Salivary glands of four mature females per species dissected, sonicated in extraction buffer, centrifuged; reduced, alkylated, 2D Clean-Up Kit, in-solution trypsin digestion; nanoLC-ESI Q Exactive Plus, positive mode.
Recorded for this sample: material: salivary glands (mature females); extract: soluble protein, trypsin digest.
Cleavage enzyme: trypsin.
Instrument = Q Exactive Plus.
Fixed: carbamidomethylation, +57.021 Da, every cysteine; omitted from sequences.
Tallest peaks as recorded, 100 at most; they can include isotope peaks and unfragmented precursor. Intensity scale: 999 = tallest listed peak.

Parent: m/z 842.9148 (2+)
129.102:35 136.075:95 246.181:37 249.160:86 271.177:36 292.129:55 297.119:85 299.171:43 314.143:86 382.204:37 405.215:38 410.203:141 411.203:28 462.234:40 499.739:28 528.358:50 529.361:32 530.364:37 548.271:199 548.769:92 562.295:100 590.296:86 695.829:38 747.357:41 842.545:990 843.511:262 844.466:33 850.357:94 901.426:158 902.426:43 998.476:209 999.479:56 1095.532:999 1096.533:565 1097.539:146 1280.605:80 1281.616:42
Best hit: LYQGGAPPPGGAEEDVK
Estimated probability: 90%
Could also be: n/a
Modifications: none
Formula: C74H113N19O26
Precursor mass error: +2.7 ppm
Share of listed intensity explained: 63%
Bond coverage: 7 of 16
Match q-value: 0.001
Neutral mass: 1683.815 Da
Residues whose order the peaks leave open: L1-Q3, G5-A6, P9-G10, G11-D15, V16-K17
Ions assigned: 246.181: y2, 747.357: y7, 901.426: y9, 998.476: y10, 499.739: y10(2+), 1095.532: y11, 548.271: y11(2+), 1280.605: y14, 405.215: b3, 462.234: b4, 590.296: b6, 129.102: y1-H2O, 695.829: y15-H2O(2+), 249.160: a2, 562.295: a6, 292.129: internal-YQ, 136.075: imm. Y, 548.769: y11(2+) isotope, 902.426: y9 isotope, 999.479: y10 isotope, 1096.533: y11 isotope, 1097.539: y11 2nd isotope, 1281.616: y14 isotope